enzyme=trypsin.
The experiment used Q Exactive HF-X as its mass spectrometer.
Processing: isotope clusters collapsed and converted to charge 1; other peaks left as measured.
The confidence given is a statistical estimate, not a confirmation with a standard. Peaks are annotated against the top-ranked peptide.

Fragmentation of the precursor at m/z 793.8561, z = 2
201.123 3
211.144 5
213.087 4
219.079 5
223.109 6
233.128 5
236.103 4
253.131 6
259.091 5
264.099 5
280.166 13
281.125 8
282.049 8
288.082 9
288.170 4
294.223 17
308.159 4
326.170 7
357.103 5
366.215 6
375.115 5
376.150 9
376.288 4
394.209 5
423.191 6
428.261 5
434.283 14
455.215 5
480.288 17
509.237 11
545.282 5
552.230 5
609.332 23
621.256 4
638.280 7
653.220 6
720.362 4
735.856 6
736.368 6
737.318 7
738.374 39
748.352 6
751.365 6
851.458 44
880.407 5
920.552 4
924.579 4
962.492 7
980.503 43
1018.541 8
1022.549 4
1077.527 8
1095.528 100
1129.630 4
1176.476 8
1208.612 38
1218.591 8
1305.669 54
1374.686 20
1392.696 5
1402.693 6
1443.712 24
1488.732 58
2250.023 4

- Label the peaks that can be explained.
  294.223 [y2 +IR(+6)], 480.288 [y4 +GE], 609.332 [y5 +E], 738.374 [y6 +E], 851.458 [y7 +L], 980.503 [y8 +E], 1095.528 [y9 +D], 1208.612 [y10 +L], 1305.669 [y11 +P], 282.049 [b2 +NS(ph)], 720.362 [y6-H2O], 962.492 [y8-H2O], 1374.686 [y12-H3PO4], 281.125 [b3-H3PO4], 394.209 [b4-H3PO4], 509.237 [b5-H3PO4], 638.280 [b6-H3PO4], 751.365 [b7-H3PO4], 880.407 [b8-H3PO4], 211.144 [internal-PL], 259.091 [internal-EE], 326.170 [internal-PLD], 455.215 [internal-PLDE]

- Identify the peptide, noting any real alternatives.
  NS(ph)PLDELEEGEIR(+6)
Posterior probability: 0.99
Close rivals: n/a

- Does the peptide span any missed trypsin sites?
  Count: 0.